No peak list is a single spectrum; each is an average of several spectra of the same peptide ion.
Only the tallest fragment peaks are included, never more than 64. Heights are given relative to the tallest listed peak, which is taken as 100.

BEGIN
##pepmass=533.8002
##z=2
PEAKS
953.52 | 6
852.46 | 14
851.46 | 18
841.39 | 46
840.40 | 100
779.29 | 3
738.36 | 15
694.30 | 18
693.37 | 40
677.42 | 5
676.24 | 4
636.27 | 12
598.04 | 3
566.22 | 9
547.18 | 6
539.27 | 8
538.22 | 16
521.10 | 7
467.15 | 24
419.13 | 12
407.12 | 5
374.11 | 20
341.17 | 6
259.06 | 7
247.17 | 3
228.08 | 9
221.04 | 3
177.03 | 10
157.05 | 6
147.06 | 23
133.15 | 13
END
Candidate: LIFGFDVQK 99%
Modified residues: none
Elemental formula: C52H79N11O13
Protein: DNA-directed RNA polymerase subunit beta (rpoB, P16023)
Organism: Zea mays
Peak assignments: 147.06 y1; 374.11 y3 or b3; 636.27 y5; 693.37 y6; 694.30 y6 isotope; 840.40 y7; 841.39 y7 isotope; 953.52 y8

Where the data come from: This sample is of Zea mays origin. Precursor fragmentation: HCD. Low-resolution MS/MS; allow 0.5 m/z on fragment masses.